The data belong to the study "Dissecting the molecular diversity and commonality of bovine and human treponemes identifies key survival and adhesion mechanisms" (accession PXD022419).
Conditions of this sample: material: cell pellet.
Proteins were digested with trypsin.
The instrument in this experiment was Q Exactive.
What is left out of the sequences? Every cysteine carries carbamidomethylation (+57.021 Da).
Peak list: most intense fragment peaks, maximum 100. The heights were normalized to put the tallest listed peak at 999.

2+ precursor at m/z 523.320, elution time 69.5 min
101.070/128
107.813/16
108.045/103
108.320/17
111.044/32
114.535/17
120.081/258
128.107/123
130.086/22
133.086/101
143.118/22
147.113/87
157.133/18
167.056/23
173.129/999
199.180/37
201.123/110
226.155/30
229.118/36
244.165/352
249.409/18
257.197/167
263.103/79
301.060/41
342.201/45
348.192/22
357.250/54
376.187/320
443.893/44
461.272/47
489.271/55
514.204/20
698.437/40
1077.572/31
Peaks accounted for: 147.113 is y1 | 244.165 is y2 | 357.250 is y3 | 201.123 is b2 | 348.192 is b3 | 130.086 is y1-NH3 | 226.155 is y2-H2O | 173.129 is a2 | 229.118 is DL internal | 263.103 is FD internal | 342.201 is DLI internal | 376.187 is FDL internal | 489.271 is FDLI internal | 120.081 is imm. F
Candidate sequences:
#1 TVFDLILPK 0.99
Modifications: none | Chemical formula: C51H84N10O13 | Share of listed intensity explained: 70% | Cleavages seen: 5 of 8 | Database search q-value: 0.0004 | Order not fixed by the main ion series: T1-V2, D4-I6